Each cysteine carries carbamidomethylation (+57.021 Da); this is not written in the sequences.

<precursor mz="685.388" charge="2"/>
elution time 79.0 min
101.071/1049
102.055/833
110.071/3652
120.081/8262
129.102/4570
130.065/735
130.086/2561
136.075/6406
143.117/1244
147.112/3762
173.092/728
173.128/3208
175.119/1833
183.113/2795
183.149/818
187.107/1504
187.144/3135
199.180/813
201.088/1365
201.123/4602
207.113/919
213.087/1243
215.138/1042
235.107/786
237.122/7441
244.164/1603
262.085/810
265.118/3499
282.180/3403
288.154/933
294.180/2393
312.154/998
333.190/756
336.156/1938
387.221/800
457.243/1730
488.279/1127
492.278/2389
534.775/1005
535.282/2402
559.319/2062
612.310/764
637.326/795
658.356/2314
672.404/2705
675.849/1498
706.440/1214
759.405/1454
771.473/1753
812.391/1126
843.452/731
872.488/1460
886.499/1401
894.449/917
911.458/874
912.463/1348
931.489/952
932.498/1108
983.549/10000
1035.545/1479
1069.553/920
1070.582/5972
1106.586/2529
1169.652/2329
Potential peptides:
* VTVSPDVLAALER (99%)
Monoisotopic mass: 1368.7613 Da
Share of listed intensity explained: 35%
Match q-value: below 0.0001
Order not shown by the fragments: V1-T2, A10-E12
Labelled peaks: 175.12 (y1) | 488.28 (y4) | 559.32 (y5) | 672.40 (y6) | 771.47 (y7) | 886.50 (y8) | 983.55 (y9) | 492.28 (y9^2) | 1070.58 (y10) | 1169.65 (y11) | 201.12 (b2) | 387.22 (b4) | 183.11 (b2-H2O) | 282.18 (b3-H2O) | 173.13 (a2) | 288.15 (TVS internal) | 312.15 (PDV internal) | 102.06 (Imm-E)
Likely interfering peptide: TYAYLTPDLWK/2 at m/z 685.85, with 147.11 (y1) | 265.12 (b2) | 333.19 (y2) | 336.16 (b3) | 658.36 (y5) | 759.41 (y6) | 872.49 (y7) | 1035.55 (y8) | 1106.59 (y9)

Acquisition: Derived from Nasonia vitripennis. The enzyme used for digestion was trypsin. Measurements were performed with Q Exactive HF as the instrument.